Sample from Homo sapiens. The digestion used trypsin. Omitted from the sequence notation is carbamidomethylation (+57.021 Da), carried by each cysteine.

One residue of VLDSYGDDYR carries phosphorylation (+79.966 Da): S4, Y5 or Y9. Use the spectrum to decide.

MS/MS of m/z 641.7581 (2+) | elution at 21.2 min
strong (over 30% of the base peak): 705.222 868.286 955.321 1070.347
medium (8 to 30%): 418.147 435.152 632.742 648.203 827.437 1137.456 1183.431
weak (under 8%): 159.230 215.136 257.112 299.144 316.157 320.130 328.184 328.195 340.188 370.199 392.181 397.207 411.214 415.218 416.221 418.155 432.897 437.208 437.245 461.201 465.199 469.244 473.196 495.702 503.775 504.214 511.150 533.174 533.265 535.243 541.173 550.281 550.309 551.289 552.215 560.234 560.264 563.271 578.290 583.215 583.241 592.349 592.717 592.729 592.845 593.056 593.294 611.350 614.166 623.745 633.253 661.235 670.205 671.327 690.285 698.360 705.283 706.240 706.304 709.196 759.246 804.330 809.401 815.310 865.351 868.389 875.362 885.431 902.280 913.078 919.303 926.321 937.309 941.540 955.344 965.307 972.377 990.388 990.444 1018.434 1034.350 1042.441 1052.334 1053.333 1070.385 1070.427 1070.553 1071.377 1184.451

The location is Y9: VLDSYGDDY(+79.97)R. Looking at y2 at 418.147, y4 at 648.203 and y5 at 705.222, the match is with Y9, not with Y5. There is a fit between y4 at 648.203, y5 at 705.222 and y6 at 868.286 and Y9, and none between y4 at 648.203, y5 at 705.222 and y6 at 868.286 and S4.

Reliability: 99%
What each peak is: b3 = 328.184 | b4-H2O = 397.207 | b4 = 415.218 | y2 = 418.147 | y3 = 533.174 | b5-H2O = 560.264 | b5 = 578.290 | y9-H2O++ = 583.215 | parent-H2O++ = 632.742 | y4 = 648.203 | y5 = 705.222 | b8 = 865.351 | y6 = 868.286 | y7-H2O = 937.309 | y7 = 955.321 | y8-H2O = 1052.334 | y8-NH3 = 1053.333 | y8 = 1070.347 | y9 = 1183.431